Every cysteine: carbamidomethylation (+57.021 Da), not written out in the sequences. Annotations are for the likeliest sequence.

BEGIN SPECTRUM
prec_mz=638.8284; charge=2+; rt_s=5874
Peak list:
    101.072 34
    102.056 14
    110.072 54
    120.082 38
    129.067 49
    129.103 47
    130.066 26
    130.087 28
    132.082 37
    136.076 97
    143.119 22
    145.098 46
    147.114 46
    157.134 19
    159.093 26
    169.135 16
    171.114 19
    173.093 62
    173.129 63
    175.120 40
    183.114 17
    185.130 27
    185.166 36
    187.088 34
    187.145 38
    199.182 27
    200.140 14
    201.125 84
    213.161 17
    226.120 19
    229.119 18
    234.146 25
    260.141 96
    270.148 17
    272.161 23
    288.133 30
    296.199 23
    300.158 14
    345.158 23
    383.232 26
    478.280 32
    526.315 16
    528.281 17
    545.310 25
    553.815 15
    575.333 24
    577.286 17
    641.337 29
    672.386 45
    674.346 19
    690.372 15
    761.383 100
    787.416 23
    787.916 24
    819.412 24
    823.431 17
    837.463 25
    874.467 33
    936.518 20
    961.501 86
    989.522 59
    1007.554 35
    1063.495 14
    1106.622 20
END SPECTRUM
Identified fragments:
147.114	y1
234.146	y2
577.286	y5
690.372	y6
819.412	y7
989.522	y9
288.133	b2
345.158	b3
129.103	y1-H2O
130.087	y1-NH3
260.141	a2
102.056	Imm-E
159.093	Imm-W
Rank 1: TWGIEIDEVSK - 0.99
Theoretical neutral mass: 1275.6347 Da
Share of listed intensity explained: 21%
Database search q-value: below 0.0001
Protein: Mitochondrial 54S ribosomal protein YmL3 (MRPL3, Q5A798)
Organism: Candida albicans
Neutral mass: 1275.642 Da
Residues the ladder does not order: T1-W2, D7-V9
Probably co-isolated: LSISISEAEVAR, charge 2, m/z 637.85; its peaks: y1 175.120, b2 201.125, y5 545.310, y6 674.346, y7 761.383, y8 874.467, y9 961.501

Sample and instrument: The sample was taken from Candida albicans. Recorded for this sample: material: isolated mitochondria; extract: FASP trypsin digest. Digest: trypsin. Instrument used: LTQ Orbitrap Elite. Fragmentation used: HCD.